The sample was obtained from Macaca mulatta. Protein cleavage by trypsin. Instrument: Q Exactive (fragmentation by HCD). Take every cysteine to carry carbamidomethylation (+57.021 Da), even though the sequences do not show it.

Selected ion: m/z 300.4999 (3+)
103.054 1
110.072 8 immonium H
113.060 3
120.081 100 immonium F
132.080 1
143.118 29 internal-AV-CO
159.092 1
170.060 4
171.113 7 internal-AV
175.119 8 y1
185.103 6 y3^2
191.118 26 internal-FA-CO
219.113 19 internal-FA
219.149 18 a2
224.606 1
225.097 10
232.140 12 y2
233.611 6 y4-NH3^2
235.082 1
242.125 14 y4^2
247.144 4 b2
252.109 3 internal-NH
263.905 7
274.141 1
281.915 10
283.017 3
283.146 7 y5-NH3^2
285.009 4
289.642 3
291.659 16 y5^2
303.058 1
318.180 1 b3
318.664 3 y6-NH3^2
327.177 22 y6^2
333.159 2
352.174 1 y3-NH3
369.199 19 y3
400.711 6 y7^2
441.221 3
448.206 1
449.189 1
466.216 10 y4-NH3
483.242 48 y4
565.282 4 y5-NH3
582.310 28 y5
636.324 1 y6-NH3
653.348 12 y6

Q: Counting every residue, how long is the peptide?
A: Residue count: 8.

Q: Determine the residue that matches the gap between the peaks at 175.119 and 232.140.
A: The distance between the peaks is 57.021, which fits the residue mass of glycine (G), 57.021.

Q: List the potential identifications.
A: VFAVNHGR [secure]

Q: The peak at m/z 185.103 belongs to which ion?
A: The m/z 185.103 peak is y3^2, meaning the last 3 residues (HGR), charge 2+.

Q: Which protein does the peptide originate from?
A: Fibronectin (FN1, G7N8U7), residues 977 to 984.